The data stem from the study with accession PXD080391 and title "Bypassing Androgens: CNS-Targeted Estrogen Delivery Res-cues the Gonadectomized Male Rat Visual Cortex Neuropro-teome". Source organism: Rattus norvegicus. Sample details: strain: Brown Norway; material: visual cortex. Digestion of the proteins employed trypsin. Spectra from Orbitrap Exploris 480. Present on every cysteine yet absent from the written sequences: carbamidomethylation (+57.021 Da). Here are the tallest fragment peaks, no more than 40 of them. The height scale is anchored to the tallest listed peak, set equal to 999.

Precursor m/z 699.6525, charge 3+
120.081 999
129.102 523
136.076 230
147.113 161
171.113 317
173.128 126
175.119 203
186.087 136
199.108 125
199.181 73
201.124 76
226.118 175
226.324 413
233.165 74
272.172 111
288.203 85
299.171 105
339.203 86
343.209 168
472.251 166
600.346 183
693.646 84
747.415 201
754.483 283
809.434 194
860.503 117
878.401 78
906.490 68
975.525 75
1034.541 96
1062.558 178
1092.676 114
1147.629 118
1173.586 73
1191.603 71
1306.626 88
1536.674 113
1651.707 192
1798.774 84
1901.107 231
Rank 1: QGLFDDDDESDLFKEAPR (near certain)
Mods: none
Calculated monoisotopic mass: 2095.9334 Da
Precursor error: +1.1 ppm
Share of listed intensity explained: 52%
Backbone bonds with an ion: 15 of 17
Order not fixed by the main ion series: Q1-G2
Ions assigned:
ion	m/z
F immonium	120.081
GL internal	171.113
y1	175.119
b2	186.087
y2	272.172
b3	299.171
y3	343.209
y4	472.251
y5	600.346
precursor-H2O 3+	693.646
y6	747.415
y7	860.503
y8	975.525
y9	1062.558
y10-H2O	1173.586
y10	1191.603
y11	1306.626
y13	1536.674
y14	1651.707
y15	1798.774